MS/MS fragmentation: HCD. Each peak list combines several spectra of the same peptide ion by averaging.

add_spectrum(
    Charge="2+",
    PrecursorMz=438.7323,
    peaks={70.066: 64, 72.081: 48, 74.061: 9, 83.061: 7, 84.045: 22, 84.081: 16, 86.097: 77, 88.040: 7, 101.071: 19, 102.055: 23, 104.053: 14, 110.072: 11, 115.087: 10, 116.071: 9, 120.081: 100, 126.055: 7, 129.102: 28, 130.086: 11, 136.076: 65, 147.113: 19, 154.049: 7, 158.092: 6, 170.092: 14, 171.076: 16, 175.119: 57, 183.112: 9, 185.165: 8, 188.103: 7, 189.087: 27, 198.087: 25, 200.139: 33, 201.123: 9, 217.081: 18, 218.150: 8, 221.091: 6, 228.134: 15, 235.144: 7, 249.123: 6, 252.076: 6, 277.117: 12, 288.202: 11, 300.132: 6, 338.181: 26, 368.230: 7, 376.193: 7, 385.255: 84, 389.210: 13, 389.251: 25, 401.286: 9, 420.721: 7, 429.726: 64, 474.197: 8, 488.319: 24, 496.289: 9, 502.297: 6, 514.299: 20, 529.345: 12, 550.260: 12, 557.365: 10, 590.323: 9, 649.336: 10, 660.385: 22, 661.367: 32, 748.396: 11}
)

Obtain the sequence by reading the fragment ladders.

In neutral form, the 2+ precursor at m/z 438.7323 has a mass of 875.450 Da.

y series, C-terminal end first, starting from the mass of water plus a proton (19.018):
y1 175.119: +156.101 = R
y2 288.202: +113.083 = L/I
y3 385.255: +97.053 = P
y4 514.299: +129.044 = E
y5 661.367: +147.068 = F
y6 748.396: +87.029 = S
How far from the last y ion to MH+? 128.06 = Q

The match is the peptide QSFEPLR. Its calculated mass is 875.450 Da. These steps cannot tell L from I.

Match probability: 0.99
Peaks accounted for:
- y1, 175.119
- y2, 288.202
- y3, 385.255
- y4, 514.299
- y5, 661.367
- y6, 748.396
- y1-NH3, 158.092
- y3-NH3, 368.230
- y4-H2O, 496.289
- b2-H2O, 198.087
- b4-H2O, 474.197
- a1, 101.071
- a2, 188.103
- precursor-H2O²⁺, 429.726
- int. FE-CO, 249.123
- int. FE, 277.117
- immonium P, 70.066
- immonium E-H2O, 84.045
- immonium L/I, 86.097
- immonium E, 102.055
- immonium F, 120.081